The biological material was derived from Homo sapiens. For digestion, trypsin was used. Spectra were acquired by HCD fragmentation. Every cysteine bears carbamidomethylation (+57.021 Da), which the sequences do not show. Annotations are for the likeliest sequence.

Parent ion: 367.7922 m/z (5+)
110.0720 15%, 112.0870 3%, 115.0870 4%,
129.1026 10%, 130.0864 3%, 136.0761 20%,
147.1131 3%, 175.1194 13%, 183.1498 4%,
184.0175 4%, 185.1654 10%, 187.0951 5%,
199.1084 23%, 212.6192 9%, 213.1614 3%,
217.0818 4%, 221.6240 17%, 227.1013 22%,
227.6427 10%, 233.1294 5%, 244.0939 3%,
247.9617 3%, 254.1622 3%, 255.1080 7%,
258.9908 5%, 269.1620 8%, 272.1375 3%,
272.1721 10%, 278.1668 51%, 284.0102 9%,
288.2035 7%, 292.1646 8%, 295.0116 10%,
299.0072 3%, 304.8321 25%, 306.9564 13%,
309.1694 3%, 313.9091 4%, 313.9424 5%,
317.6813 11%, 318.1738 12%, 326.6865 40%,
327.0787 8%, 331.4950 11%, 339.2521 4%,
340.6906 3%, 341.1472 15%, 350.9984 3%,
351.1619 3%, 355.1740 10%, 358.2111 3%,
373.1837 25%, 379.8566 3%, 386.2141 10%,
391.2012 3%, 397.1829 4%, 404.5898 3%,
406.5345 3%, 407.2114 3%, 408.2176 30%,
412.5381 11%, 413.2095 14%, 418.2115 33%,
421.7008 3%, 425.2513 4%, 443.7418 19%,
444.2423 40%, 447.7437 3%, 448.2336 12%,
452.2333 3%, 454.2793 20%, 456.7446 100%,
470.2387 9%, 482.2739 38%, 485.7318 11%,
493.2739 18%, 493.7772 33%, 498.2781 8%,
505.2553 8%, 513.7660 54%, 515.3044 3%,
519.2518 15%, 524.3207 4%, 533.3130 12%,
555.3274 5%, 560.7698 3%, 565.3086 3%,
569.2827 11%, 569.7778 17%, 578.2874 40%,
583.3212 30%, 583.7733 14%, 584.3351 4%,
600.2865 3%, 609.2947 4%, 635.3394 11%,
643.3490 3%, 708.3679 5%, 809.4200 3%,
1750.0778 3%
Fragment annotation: 175.12 [y1 +R] | 272.17 [y2 +P] | 515.30 [y4 +SR] | 326.69 [y5^2 +H] | 408.22 [y6^2 +Y] | 456.74 [y7^2 +P] | 304.83 [y7^3] | 513.77 [y8^2 +N] | 578.29 [y9^2 +E] | 418.21 [y10^3 +P] | 217.08 [b2 +TD] | 373.18 [b3 +R] | 187.10 [b3^2] | 470.24 [b4 +P] | 583.32 [b5 +L] | 292.16 [b5^2] | 340.69 [b6^2 +P] | 809.42 [b7 +E] | 254.16 [y2-H2O] | 498.28 [y4-NH3] | 635.34 [y5-NH3] | 317.68 [y5-H2O^2] | 318.17 [y5-NH3^2] | 447.74 [y7-H2O^2] | 448.23 [y7-NH3^2] | 505.26 [y8-NH3^2] | 569.28 [y9-H2O^2] | 569.78 [y9-NH3^2] | 355.17 [b3-H2O] | 565.31 [b5-H2O] | 583.77 [b10-NH3^2] | 555.33 [a5] | 199.11 [internal PE-CO] | 227.10 [internal PE] | 244.09 [internal EN] | 272.14 [internal DR] | 341.15 [internal PEN] | 482.27 [internal DRPL] | 110.07 [imm. H] | 112.09 [imm. R-NH3] | 136.08 [imm. Y]
Best match: TDRPLPENPYHSRPR
Match probability: 99%
Elemental formula: C79H123N27O24
Calculated mass: 1833.9234 Da
Precursor error: +0.6 ppm
Bonds covered: 12 of 14
Order not fixed by the main ion series: T1-D2, S12-R13